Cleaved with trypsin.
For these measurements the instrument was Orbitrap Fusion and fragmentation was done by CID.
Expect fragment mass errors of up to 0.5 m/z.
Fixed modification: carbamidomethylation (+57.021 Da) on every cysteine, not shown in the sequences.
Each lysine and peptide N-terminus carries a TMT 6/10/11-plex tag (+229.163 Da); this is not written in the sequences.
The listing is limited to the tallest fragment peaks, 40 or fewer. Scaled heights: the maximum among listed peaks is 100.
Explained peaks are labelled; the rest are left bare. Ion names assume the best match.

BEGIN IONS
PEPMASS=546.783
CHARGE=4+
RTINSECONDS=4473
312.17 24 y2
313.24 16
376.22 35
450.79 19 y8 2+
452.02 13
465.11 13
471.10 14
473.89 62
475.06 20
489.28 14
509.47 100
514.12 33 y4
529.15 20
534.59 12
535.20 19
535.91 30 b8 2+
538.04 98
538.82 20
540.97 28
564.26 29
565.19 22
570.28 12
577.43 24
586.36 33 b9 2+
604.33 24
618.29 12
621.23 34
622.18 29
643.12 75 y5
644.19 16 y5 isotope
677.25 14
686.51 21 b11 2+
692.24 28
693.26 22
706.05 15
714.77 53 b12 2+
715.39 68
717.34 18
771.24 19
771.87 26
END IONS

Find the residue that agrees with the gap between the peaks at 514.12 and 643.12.
The two peaks differ by 129.00; this matches glutamate (E), residue mass 129.04.

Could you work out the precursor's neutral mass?
It comes to 2183.103 Da, via (m/z − 1.00728) × 4.

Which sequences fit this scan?
IGGDRNDITLSGLESDHR, 90%